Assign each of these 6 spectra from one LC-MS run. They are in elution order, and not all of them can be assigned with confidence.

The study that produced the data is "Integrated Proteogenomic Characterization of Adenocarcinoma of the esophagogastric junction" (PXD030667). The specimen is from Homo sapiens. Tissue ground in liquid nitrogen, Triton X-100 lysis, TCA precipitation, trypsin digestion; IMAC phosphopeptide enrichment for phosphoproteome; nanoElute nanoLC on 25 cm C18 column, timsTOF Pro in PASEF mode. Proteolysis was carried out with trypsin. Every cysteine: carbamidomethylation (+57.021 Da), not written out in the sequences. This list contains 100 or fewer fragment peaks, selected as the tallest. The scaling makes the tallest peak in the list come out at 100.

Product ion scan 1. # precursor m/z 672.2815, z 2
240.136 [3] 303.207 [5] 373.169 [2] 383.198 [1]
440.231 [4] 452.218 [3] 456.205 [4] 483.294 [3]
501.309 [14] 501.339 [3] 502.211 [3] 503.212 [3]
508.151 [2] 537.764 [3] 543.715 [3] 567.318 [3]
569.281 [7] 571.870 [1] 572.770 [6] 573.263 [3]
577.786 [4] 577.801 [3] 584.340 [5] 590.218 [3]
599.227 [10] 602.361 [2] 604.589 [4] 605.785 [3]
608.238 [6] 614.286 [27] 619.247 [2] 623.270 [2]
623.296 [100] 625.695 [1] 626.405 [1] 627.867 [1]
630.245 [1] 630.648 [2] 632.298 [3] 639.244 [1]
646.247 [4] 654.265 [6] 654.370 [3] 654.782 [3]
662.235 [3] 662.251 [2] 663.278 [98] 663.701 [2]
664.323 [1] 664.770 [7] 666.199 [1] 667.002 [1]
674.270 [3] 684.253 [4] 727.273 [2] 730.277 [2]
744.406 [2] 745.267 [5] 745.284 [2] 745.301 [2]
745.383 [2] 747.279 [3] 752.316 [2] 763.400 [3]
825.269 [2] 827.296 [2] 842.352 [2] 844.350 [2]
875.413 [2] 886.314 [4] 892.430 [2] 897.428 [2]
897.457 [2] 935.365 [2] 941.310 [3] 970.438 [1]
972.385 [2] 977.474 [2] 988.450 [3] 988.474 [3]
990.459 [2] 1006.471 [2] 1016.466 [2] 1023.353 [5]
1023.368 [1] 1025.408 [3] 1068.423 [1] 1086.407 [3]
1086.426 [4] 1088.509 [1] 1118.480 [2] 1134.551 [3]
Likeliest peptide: EKDECT[Phospho]PTRK
Assignment confidence: high, 99%
Runners-up: none
Monoisotopic mass: 1342.5588 Da; Protein's organism: Homo sapiens; Observed mass: 1342.548 Da
Fragment annotation:
240.136 b(2)-H2O
303.207 y(2)
373.169 b(3)
483.294 y(4)-H2O
501.309 y(4)
502.211 b(4)
543.715 y(8)^2+
584.340 y(5)-H3PO4
590.218 b(9)-H2O^2+
599.227 b(9)^2+
623.296 precursor-H3PO4^2+
662.251 b(5)
663.278 precursor-H2O^2+
664.323 y(5)-H2O
745.284 b(6)-H3PO4
842.352 y(6)
988.450 y(8)-H3PO4
1023.353 b(8)-H2O
1068.423 y(8)-H2O
1086.426 y(8)

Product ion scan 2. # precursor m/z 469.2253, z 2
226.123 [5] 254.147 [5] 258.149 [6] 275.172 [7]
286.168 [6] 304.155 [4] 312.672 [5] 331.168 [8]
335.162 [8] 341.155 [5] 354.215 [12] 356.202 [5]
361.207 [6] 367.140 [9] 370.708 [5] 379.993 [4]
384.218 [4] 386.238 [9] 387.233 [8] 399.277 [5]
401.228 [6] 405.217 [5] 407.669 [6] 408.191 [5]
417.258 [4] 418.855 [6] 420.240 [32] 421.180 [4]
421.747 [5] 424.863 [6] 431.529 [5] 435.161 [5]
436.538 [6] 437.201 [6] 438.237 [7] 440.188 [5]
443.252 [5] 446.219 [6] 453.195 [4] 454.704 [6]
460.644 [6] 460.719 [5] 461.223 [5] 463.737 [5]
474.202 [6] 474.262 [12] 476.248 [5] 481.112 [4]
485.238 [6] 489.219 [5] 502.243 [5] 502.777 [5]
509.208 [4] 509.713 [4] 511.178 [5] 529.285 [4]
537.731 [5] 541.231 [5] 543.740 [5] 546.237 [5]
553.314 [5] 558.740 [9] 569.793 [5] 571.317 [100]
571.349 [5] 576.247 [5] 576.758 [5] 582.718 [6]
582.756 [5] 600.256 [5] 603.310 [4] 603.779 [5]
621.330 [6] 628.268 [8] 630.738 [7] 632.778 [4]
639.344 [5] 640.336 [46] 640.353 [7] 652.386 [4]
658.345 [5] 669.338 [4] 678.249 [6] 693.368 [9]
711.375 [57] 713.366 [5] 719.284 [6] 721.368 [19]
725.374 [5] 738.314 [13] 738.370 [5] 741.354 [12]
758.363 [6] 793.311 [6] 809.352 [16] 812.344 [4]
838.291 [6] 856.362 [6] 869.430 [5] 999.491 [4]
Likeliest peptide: KAS[Phospho]PGLER
Assignment confidence: high, 98%
Runners-up: none
Monoisotopic mass: 936.4430 Da; Protein's organism: Homo sapiens; Observed mass: 936.436 Da
Fragment annotation:
286.168 y(5)^2+
367.140 b(3)
420.240 precursor-H3PO4^2+
435.161 int. S[Phospho]PGL
460.719 precursor-NH3^2+
461.223 precursor-NH3^2+ 13C
474.262 y(4)
553.314 y(5)-H2O
571.317 y(5)
640.336 y(6)-H3PO4
711.375 y(7)-H3PO4
738.314 y(6)
809.352 y(7)

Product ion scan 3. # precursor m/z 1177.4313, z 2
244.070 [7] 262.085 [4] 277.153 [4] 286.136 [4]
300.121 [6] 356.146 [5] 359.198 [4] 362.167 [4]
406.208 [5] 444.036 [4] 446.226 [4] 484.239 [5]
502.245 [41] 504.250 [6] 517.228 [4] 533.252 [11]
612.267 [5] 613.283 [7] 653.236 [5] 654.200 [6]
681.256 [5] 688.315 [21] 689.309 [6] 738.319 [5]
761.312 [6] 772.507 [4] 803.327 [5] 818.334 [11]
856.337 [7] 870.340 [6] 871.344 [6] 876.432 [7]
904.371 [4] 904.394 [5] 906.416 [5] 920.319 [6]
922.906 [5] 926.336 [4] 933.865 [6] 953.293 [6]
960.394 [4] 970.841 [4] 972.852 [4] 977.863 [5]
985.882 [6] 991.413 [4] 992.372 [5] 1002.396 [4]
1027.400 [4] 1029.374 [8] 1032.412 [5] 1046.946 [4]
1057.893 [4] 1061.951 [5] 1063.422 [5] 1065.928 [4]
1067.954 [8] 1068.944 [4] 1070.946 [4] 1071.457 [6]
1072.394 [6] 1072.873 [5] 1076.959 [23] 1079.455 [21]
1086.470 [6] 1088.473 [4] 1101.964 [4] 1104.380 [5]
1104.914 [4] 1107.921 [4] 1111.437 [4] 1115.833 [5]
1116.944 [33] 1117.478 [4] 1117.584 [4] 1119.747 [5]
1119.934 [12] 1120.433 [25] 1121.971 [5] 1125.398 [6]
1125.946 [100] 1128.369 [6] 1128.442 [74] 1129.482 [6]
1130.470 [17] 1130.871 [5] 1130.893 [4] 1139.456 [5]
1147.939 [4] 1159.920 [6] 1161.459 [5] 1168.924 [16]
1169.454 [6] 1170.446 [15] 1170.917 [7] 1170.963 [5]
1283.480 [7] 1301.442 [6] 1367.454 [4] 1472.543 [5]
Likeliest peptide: DAVETNEKS[Phospho]NDS[Phospho]TDGEPEEK
Assignment confidence: medium, 65%
Runners-up: DAVET[Phospho]NEKS[Phospho]NDSTDGEPEEK (very low, 10%); DAVET[Phospho]NEKSNDS[Phospho]TDGEPEEK (very low, 5%); something else (very low, 20%)
Observed mass: 2352.848 Da
Fragment annotation (best match):
286.136 b(3)
356.146 int. EPE
484.239 y(4)-H2O
502.245 y(4)
612.267 b(6)-H2O
613.283 y(5)-H2O
688.315 y(6)
803.327 y(7)
904.394 y(8)
926.336 b(17)-H3PO4^2+
985.882 y(17)-H3PO4^2+
1070.946 y(19)-H3PO4^2+
1071.457 y(19)-H3PO4^2+ 13C
1104.380 b(19)^2+
1119.934 y(19)^2+
1120.433 y(19)^2+ 13C
1128.442 precursor-H3PO4^2+
1168.924 precursor-NH3^2+
1283.480 b(11)

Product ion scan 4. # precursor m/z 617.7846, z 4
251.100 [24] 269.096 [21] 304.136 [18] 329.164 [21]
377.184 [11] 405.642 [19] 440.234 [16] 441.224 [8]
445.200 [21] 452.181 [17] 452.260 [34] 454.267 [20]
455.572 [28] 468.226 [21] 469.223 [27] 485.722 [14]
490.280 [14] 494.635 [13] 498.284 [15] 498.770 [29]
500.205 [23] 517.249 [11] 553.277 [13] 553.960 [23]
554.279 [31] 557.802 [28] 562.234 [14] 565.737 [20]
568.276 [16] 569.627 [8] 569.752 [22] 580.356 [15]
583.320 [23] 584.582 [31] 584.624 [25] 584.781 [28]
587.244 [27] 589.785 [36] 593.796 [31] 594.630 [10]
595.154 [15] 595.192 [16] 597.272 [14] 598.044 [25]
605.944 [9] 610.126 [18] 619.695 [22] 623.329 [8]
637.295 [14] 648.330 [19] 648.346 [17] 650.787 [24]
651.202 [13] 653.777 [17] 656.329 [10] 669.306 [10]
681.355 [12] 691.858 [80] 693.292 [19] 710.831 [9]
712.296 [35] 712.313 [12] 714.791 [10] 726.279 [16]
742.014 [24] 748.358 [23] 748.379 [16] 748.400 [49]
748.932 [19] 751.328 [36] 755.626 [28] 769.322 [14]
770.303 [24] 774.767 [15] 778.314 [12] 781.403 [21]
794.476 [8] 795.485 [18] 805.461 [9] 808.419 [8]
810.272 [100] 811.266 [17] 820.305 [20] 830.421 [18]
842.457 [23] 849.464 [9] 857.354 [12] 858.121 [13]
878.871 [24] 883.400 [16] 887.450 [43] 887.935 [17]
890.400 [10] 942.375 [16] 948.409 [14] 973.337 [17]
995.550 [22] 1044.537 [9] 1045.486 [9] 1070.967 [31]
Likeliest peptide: RNS[Phospho]QEDYLSYHSNTLKPHAK
Assignment confidence: high, 99%
Runners-up: none
Monoisotopic mass: 2467.1282 Da; Protein's organism: Homo sapiens; Observed mass: 2467.109 Da
Fragment annotation:
405.642 b(6)^2+
452.260 y(4)
468.226 b(4)-H3PO4
498.284 y(9)^2+
557.802 y(10)-H2O^2+
580.356 y(5)
597.272 b(5)-H3PO4
648.346 y(11)^2+
691.858 y(12)^2+
712.296 b(6)-H3PO4
748.400 y(13)^2+
794.476 y(7)
810.272 b(6)
887.450 y(15)^2+
973.337 b(7)
995.550 y(9)

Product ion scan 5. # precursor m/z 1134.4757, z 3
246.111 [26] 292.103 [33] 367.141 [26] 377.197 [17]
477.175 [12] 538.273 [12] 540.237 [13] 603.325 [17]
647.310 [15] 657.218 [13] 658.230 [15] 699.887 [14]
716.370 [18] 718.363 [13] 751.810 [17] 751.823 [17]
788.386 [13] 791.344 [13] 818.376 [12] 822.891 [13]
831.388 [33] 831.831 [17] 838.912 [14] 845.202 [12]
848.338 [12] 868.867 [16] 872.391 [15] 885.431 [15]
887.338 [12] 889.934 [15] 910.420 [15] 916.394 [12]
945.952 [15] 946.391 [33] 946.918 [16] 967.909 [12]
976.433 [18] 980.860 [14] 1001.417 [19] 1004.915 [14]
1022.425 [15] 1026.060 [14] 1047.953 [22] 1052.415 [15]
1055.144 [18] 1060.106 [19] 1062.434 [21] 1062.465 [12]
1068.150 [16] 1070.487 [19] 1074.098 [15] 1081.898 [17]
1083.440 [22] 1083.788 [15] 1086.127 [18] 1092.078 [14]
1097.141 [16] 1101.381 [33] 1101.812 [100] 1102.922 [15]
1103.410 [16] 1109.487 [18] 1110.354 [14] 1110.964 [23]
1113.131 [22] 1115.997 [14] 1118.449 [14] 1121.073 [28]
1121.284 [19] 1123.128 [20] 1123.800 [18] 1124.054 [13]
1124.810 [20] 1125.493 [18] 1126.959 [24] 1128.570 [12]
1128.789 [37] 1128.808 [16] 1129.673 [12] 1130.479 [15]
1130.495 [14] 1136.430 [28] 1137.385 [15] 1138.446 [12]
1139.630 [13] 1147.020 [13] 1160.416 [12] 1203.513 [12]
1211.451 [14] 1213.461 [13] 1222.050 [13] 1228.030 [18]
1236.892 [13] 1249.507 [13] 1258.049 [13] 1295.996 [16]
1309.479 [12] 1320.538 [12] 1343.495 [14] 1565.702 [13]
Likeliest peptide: HSSDINHLVTQGRES[Phospho]PEGSY[Phospho]TDDANQEVR
Assignment confidence: very low, 10%
Runners-up: HSSDINHLVT[Phospho]QGRES[Phospho]PEGSYTDDANQEVR (very low, 10%); HSSDINHLVTQGRES[Phospho]PEGS[Phospho]YTDDANQEVR (very low, 10%); something else (medium, 70%)
Observed mass: 3400.405 Da
Fragment annotation (best match):
540.237 b(5)
716.370 y(6)
791.344 b(7)
831.388 y(7)
1047.953 b(19)-NH3^2+
1101.812 precursor-H3PO4^3+
1128.789 precursor-NH3^3+
1249.507 y(21)^2+

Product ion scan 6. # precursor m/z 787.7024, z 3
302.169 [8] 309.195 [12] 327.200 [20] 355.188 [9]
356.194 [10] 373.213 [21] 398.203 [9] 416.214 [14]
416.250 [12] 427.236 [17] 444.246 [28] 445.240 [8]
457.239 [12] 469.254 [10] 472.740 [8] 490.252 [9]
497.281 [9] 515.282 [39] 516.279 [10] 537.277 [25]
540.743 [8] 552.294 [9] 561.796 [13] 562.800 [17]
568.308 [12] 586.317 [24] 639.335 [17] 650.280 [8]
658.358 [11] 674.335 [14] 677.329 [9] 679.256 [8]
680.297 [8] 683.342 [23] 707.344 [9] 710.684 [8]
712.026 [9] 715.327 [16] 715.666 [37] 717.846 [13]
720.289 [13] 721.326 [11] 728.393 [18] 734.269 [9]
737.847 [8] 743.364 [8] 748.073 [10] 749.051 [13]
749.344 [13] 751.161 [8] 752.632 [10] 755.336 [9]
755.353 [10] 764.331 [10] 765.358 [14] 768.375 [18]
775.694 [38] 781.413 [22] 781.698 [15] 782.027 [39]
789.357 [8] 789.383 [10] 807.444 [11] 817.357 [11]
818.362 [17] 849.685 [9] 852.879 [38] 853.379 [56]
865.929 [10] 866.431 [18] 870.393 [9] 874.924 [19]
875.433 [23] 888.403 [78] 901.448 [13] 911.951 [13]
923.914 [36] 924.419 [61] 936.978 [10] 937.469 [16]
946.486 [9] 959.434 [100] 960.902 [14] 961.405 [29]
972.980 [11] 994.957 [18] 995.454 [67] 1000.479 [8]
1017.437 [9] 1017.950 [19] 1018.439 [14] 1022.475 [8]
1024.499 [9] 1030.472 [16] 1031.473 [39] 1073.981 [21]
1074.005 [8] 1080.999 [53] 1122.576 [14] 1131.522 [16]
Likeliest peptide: VTTAAAAAATS[Phospho]QDPEQHLTELR
Assignment confidence: fairly high, 90%
Runners-up: VTTAAAAAAT[Phospho]SQDPEQHLTELR (very low, 5%)
Monoisotopic mass: 2360.1009 Da; Protein's organism: Homo sapiens; Observed mass: 2360.085 Da
Fragment annotation (best match):
302.169 b(3)
373.213 b(4)
416.250 a(5)
444.246 b(5)
497.281 b(6)-H2O
515.282 b(6)
561.796 y(9)^2+
568.308 b(7)-H2O
586.317 b(7)
639.335 b(8)-H2O
674.335 y(11)-H2O^2+
683.342 y(11)^2+
717.846 y(12)-H3PO4^2+
728.393 b(9)
768.375 y(13)-H3PO4^2+
781.698 precursor-H2O^3+
782.027 precursor-NH3^3+
817.357 y(13)^2+
852.879 y(14)^2+
853.379 y(14)^2+ 13C
874.924 y(16)-H3PO4^2+
875.433 y(16)-H3PO4^2+ 13C
888.403 y(15)^2+
923.914 y(16)^2+
924.419 y(16)^2+ 13C
959.434 y(17)^2+
994.957 y(18)^2+
1030.472 y(19)^2+
1080.999 y(20)^2+
1122.576 y(9)
1131.522 y(21)^2+